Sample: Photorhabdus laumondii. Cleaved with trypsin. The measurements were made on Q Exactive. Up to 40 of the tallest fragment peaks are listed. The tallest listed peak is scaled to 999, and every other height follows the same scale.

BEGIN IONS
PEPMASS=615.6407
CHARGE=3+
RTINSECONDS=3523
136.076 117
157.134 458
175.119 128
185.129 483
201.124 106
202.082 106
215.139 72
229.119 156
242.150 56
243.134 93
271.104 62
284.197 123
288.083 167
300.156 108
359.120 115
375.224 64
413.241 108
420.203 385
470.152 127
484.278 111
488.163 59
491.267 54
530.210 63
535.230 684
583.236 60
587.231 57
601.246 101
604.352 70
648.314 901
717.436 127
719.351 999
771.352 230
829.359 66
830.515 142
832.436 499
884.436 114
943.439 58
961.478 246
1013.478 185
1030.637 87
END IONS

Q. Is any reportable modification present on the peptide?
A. Yes. To report: deamidation on N6.

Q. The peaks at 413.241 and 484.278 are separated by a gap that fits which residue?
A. gap=71.037; residue=alanine (A); residue mass=71.037

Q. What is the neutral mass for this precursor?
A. In daltons, 1843.900, from (m/z − 1.00728) × 3.

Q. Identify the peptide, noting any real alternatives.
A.
1. ALVEAN(+0.98)GDIELAIDNMR, 0.95

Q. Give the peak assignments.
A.
157.134: a2
175.119: y1
185.129: b2
201.124: int VE-CO
215.139: int IE-CO
229.119: int VE
243.134: int IE
284.197: b3
288.083: int N(+0.98)GD
300.156: int VEA
359.120: int AN(+0.98)GD
413.241: b4
420.203: y3
484.278: b5
535.230: y4
648.314: y5
719.351: y6
771.352: b8
832.436: y7
884.436: b9
961.478: y8
1013.478: b10

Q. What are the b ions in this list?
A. b2, b3, b4, b5, b8, b9 and b10.

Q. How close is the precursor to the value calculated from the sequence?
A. We calculate m/z 615.6401, so the error is +0.9 ppm.

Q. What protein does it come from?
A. Elongation factor Ts (tsf, Q7N8P6), residues 26 to 42.